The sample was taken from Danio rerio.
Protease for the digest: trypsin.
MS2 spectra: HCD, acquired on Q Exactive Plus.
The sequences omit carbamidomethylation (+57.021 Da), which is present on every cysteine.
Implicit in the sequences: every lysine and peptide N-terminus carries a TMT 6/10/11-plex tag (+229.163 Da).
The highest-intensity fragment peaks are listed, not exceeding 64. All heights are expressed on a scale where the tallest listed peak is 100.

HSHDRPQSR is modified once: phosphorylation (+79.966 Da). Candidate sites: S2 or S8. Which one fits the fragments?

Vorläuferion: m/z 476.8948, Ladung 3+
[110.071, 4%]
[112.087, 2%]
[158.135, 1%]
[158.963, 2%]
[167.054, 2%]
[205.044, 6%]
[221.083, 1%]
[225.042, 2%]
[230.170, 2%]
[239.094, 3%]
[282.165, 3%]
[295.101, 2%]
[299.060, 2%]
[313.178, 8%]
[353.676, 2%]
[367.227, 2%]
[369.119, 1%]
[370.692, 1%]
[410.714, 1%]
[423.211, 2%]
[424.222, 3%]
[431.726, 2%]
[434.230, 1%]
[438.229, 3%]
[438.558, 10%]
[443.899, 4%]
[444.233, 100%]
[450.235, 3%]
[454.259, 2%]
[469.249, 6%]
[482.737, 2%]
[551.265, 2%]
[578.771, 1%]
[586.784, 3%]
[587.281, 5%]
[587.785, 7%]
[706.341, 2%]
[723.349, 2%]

site: S8 | peptide: HSHDRPQS(ph)R. ion(s): b4^2 at 353.676, b2 at 454.259 and b4 at 706.341 | fits: S8 | does not fit: S2.

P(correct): 0.99
Fragment annotation: imm(H) 110.07; imm(R-17) 112.09; cleaved tag 230.17; y5-98^2 313.18; b4^2 353.68; b1 367.23; y6-98^2 370.69; b5-17^2 423.21; b5^2 431.73; precursor-98^3 444.23; b2 454.26; y4-98 469.25; y8-98^2 482.74; b4 706.34